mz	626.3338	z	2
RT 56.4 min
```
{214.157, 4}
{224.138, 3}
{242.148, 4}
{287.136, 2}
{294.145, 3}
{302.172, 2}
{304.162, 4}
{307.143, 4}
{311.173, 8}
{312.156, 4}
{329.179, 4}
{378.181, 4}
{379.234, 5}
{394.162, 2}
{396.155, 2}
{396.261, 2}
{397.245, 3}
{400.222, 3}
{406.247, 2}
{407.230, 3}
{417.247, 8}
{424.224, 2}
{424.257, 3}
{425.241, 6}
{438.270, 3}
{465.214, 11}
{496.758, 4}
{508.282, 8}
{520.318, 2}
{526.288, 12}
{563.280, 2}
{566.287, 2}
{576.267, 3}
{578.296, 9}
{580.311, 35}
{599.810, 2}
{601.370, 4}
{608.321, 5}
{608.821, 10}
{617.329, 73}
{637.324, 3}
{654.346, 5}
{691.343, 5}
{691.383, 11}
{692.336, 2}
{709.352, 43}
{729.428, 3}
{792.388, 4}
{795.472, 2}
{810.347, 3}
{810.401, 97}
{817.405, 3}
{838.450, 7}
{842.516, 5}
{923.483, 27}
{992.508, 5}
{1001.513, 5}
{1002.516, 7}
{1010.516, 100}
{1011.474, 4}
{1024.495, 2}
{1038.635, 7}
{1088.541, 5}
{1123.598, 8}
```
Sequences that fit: {"QISLTEYIER": "99%"}
Formula: C55H90N14O19
Theoretical neutral mass: 1250.6507 Da
Precursor error: +1.9 ppm
Bonds covered: 8 of 9
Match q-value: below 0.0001
Neutral mass: 1250.653 Da
Peak annotations: 1010.516 y8, 810.401 y6, 617.329 prec-H2O(2+), 709.352 y5, 580.311 y4, 923.483 y7, 526.288 b5-NH3, 417.247 y3, 311.173 b3-H2O, 1123.598 y9, 425.241 b4-NH3, 654.346 b6-H2O, 992.508 y8-H2O, 691.343 y5-H2O, 242.148 b2, 792.388 y6-H2O, 312.156 b3-NH3, 496.758 y8-H2O(2+), 214.157 a2, 329.179 b3, 304.162 y2, 424.257 b4-H2O, 224.138 b2-H2O, 400.222 y3-NH3, 817.405 b7-H2O, 287.136 y2-NH3, 563.280 y4-NH3, 302.172 internal SLT, 394.162 internal TEY

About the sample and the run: The sample was obtained from Adineta vaga. Sample details: material: whole animal soluble protein extract. Protease used: trypsin. Instrument = timsTOF Pro.